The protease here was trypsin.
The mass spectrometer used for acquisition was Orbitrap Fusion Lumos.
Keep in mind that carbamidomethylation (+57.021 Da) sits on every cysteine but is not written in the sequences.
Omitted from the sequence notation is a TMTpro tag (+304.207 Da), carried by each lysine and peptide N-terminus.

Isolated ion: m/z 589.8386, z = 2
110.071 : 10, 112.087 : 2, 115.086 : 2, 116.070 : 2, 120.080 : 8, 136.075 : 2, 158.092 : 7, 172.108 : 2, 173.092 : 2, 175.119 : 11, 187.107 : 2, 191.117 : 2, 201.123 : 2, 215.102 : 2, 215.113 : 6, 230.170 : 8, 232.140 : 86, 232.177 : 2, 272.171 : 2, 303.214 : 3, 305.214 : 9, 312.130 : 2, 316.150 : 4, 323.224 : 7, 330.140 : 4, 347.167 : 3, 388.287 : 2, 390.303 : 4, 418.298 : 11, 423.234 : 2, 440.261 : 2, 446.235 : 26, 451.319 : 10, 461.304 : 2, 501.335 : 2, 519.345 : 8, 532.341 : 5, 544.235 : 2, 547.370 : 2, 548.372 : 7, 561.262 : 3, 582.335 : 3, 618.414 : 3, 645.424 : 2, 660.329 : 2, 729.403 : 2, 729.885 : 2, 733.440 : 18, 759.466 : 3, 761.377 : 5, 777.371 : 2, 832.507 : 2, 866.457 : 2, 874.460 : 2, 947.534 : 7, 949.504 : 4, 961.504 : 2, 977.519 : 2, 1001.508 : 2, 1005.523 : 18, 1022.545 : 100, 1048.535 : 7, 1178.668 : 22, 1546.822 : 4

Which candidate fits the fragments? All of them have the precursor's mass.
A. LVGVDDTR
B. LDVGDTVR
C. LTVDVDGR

C
Matched b and y ions stand at 3 for A, 3 for B and 13 for C.

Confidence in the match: confident, 99%
Peak labels: imm R-NH3 = 112.087, y1-NH3 = 158.092, y1 = 175.119, int VD-CO = 187.107, int TV = 201.123, int VD = 215.102, y2-NH3 = 215.113, y2 = 232.140, whole tag = 305.214, int TVD = 316.150, y3-NH3 = 330.140, y3 = 347.167, a1 = 390.303, b1 = 418.298, y4 = 446.235, b2-H2O = 501.335, b2 = 519.345, y5-NH3 = 544.235, y5 = 561.262, b3 = 618.414, y6 = 660.329, b4 = 733.440, y7 = 761.377, b5 = 832.507, b6 = 947.534, parent = 1178.668